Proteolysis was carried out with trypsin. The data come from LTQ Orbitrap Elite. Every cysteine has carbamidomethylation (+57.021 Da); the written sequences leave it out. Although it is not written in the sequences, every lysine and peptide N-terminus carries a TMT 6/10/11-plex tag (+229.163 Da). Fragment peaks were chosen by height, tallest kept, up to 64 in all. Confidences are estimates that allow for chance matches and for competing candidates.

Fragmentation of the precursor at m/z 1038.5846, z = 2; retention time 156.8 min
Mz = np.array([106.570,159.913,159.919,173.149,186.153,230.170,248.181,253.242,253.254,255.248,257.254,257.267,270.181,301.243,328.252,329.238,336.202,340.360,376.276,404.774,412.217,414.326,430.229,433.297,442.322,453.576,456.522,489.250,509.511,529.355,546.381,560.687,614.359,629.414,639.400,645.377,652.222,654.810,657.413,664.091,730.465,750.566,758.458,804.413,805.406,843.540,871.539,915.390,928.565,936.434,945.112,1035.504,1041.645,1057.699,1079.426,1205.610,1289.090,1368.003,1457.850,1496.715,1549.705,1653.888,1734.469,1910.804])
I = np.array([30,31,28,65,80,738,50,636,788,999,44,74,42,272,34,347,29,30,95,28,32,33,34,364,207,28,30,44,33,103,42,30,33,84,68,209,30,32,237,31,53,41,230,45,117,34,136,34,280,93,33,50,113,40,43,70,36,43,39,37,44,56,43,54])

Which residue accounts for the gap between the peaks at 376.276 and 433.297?
gap=57.021; residue=glycine (G); residue mass=57.021

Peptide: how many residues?
A total of 15 residues.

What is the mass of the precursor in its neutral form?
The neutral mass is 2075.155 Da, from (m/z − 1.00728) × 2.

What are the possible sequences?
VLSQTIGIVMCPDGK
Confidence: 99%
Close rivals: -

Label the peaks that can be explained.
230.17,tag ion
270.18,int GIV
301.24,a1+
329.24,b1+
376.28,y1+
414.33,a2+
430.23,int LSQT
433.30,y2+
442.32,b2+
529.36,b3+
629.41,a4+
639.40,b4-H2O+
645.38,y4+
657.41,b4+
730.47,a5+
758.46,b5+
805.41,y5+
871.54,b6+
928.57,b7+
1041.65,b8+
1205.61,y9+

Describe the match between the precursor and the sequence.
The calculated m/z equals 1038.5835; accordingly, the error equals +1.1 ppm.

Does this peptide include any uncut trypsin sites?
None were missed.

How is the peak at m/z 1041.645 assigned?
The ion at m/z 1041.645 is b8+, corresponding to the first 8 residues (VLSQTIGI), charge 1+.